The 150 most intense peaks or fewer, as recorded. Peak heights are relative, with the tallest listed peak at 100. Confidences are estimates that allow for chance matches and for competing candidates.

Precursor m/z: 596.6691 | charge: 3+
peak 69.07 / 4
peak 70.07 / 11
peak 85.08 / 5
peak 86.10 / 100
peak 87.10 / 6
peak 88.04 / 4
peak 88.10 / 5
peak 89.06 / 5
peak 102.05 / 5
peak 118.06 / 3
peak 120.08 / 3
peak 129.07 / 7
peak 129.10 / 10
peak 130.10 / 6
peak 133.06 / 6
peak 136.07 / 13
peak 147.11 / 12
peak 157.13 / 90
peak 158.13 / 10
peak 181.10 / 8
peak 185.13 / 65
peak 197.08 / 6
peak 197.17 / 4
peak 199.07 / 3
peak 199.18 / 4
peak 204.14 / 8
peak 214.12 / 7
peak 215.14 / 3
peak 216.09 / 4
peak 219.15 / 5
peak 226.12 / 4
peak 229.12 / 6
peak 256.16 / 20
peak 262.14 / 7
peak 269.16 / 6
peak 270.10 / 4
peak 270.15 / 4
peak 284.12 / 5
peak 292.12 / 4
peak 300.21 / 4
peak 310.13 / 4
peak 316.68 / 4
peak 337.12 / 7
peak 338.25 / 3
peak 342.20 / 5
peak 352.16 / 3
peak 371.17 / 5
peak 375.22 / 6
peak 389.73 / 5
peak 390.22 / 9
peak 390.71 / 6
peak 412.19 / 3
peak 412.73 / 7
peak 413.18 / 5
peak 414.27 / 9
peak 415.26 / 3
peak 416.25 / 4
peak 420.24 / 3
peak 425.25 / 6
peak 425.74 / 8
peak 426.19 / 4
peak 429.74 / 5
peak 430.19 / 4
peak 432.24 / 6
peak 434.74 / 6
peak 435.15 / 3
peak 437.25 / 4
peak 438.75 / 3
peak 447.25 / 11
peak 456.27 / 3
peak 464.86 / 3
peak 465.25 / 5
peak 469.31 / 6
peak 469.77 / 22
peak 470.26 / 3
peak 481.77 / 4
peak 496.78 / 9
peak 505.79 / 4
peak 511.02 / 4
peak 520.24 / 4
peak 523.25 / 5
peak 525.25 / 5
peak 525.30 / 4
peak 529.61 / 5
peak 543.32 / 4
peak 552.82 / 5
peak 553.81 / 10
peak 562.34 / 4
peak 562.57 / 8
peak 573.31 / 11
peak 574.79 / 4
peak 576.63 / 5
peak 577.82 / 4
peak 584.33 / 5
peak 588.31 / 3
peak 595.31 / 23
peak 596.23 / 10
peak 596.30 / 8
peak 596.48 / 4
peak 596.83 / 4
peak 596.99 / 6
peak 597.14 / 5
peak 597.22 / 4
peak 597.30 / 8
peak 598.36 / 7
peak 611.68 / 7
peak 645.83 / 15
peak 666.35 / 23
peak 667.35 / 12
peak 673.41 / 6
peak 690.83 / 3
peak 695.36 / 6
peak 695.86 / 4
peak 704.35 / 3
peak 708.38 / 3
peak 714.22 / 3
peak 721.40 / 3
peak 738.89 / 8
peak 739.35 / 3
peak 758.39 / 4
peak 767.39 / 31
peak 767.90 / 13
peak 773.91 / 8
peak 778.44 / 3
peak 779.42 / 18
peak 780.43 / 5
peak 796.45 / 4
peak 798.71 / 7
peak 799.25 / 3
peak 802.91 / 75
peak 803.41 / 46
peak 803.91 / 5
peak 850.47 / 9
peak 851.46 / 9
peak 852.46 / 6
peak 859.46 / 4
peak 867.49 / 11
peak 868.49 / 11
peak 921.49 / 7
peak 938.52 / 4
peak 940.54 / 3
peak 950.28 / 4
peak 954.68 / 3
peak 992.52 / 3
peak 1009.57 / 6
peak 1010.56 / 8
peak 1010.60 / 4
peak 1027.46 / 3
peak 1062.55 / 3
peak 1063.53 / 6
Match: not identified
Neutral mass: 1786.985 Da

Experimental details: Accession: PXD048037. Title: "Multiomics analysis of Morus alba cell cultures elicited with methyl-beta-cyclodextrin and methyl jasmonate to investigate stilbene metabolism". Origin (species): Morus alba. Experimental condition: material: suspension culture cells; extract: total protein, phenol extraction, tryptic digest. The protease used was trypsin. Run on 6550 iFunnel Q-TOF LC/MS, fragmented with CID.